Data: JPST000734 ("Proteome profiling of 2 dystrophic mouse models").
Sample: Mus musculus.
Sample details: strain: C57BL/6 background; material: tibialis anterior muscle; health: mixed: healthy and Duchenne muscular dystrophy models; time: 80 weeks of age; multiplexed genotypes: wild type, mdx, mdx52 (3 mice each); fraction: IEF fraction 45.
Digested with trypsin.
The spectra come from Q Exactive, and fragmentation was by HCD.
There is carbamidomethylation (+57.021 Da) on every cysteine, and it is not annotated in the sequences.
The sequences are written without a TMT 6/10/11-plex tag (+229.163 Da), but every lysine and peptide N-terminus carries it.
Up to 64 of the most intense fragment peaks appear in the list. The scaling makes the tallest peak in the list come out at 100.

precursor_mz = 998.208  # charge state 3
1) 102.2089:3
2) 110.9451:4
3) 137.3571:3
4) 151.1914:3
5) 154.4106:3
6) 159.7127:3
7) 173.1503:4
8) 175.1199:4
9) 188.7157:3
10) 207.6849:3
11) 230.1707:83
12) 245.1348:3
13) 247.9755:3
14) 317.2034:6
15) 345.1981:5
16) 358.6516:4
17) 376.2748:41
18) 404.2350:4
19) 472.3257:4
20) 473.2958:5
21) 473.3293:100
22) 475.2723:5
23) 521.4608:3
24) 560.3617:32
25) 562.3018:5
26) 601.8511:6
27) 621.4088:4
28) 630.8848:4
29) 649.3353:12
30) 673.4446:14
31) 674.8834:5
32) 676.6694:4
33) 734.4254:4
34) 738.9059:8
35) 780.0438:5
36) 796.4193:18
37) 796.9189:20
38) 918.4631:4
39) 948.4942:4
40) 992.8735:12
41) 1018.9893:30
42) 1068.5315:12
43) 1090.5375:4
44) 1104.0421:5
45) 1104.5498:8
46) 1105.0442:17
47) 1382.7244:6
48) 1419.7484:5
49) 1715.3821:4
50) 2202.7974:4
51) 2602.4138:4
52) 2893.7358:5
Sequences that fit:
1. SSASSLNNKEDNESDVALLSPK (0.99)
Intensity explained: 74% | Bond coverage: 14 of 21 | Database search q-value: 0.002 | From protein: Vinexin (Sorbs3, Q9R1Z8) | Position in protein: 10-31 | Species: Mus musculus | Order taken from the database: L6-E10, N12-D15
Fragment annotation:
473.3293: y2
230.1707: intact tag
376.2748: y1
560.3617: y3
1018.9893: b15 2+
796.9189: b11 2+ iso1
796.4193: b11 2+
1105.0442: b17 2+ iso2
673.4446: y4
1068.5315: b16 2+
649.3353: b5
1104.5498: b17 2+ iso1
738.9059: b10 2+
317.2034: b1
1104.0421: b17 2+
475.2723: b3
562.3018: b4
404.2350: b2